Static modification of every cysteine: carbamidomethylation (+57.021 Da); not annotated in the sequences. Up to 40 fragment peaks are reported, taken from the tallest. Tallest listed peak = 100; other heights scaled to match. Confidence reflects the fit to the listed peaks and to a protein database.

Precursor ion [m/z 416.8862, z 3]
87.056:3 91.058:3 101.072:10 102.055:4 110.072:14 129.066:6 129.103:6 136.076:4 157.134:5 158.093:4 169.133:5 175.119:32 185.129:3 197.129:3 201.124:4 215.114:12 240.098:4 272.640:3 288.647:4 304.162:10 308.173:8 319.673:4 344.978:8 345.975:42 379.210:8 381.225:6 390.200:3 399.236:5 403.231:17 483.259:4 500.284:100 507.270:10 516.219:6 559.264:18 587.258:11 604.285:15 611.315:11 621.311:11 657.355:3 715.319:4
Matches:
1. GLHAQNQPVER - 99%
Mass error: -0.2 ppm | Intensity explained: 62% | Source protein: Selenocysteine-specific elongation factor (selB, A0A7H8UBV5) | Organism: Enterobacter cloacae | Neutral mass: 1247.637 Da
Assigned peaks: 87.056 [immonium N], 101.072 [immonium Q], 102.055 [immonium E], 110.072 [immonium H], 158.093 [y1-NH3], 169.133 [int. PV-CO], 175.119 [y1], 197.129 [int. PV], 304.162 [y2], 308.173 [b3], 379.210 [b4], 403.231 [y3], 483.259 [y4-NH3], 500.284 [y4], 507.270 [b5], 604.285 [b6-NH3], 611.315 [y5-NH3], 621.311 [b6]

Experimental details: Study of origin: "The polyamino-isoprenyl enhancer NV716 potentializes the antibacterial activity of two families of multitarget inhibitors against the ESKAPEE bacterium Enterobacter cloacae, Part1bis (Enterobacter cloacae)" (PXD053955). This sample is of Enterobacter cloacae origin. Sample details: strain: ATCC 23355; material: cell lysate; extract: streptavidin enrichment of click-labelled proteins. Proteins were proteolysed with trypsin. The peptides were measured on Q Exactive Plus. The peak lists were processed by MaxQuant, which moves fragments of known charge to their 1+ m/z.